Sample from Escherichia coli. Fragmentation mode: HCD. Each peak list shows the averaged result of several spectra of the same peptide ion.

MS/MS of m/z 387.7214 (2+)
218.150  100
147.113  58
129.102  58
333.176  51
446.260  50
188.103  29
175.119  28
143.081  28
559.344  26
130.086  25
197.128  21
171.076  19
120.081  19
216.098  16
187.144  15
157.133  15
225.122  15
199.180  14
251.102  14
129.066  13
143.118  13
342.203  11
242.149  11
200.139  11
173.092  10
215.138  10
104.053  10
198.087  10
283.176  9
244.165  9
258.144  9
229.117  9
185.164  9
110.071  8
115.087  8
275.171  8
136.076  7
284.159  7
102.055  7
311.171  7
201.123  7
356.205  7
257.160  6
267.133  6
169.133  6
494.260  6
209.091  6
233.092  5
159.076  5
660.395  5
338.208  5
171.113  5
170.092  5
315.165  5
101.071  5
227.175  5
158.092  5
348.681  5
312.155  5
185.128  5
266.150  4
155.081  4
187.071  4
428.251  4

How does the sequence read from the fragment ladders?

Taking the precursor at m/z 387.7214 with its charge of 2+, we get a neutral mass of 773.428 Da.

In the y series, reading runs from the C-terminus and begins at water plus a proton (19.018):
y1 147.113: +128.095 = K
y2 218.150: +71.037 = A
y3 333.176: +115.026 = D
y4 446.260: +113.084 = L/I
y5 559.344: +113.084 = L/I
y6 660.395: +101.051 = T
The whole peptide (MH+) lies 114.04 above the last y ion, matching N

Answer: the peptide is NTLIDAK, with calculated mass 773.428 Da. Caveat: nothing in these steps tells L from I.

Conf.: 99%
Labelled peaks:
129.102 → y1-H2O
130.086 → y1-NH3
147.113 → y1
159.076 → int(DA-CO)
187.071 → int(DA)
187.144 → int(TL-CO)
188.103 → a2
197.128 → int(TL-H2O)
198.087 → b2-H2O
199.180 → int(LI-CO)
200.139 → y2-H2O
201.123 → y2-NH3
215.138 → int(TL)
216.098 → b2
218.150 → y2
227.175 → int(LI)
229.117 → int(ID)
311.171 → b3-H2O
312.155 → b3-NH3
315.165 → y3-H2O
333.176 → y3
342.203 → int(LID)
428.251 → y4-H2O
446.260 → y4
559.344 → y5
660.395 → y6